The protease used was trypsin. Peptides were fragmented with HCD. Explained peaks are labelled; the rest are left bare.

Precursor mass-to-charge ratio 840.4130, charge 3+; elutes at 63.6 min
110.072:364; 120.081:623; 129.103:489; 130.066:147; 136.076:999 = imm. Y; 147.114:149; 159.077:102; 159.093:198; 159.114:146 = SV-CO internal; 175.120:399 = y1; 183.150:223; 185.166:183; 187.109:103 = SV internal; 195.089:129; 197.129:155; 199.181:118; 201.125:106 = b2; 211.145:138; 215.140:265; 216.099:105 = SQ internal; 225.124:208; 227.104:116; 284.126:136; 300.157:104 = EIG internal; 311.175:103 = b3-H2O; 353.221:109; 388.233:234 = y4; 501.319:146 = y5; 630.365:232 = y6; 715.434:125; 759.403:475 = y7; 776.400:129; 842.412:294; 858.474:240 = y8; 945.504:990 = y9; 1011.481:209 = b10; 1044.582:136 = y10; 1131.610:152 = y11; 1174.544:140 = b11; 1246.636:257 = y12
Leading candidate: LSQPNADDLGYVDSVSVEEIGGVR
Conf.: probable
Other candidates: none
Formula: C107H171N29O41 | Calculated monoisotopic mass: 2518.2187 Da | Share of listed intensity explained: 55% | Backbone bonds with an ion: 13 of 23 | Observed mass: 2518.217 Da | Stretches of unproven order: L1-S2, Q3-G10, G21-V23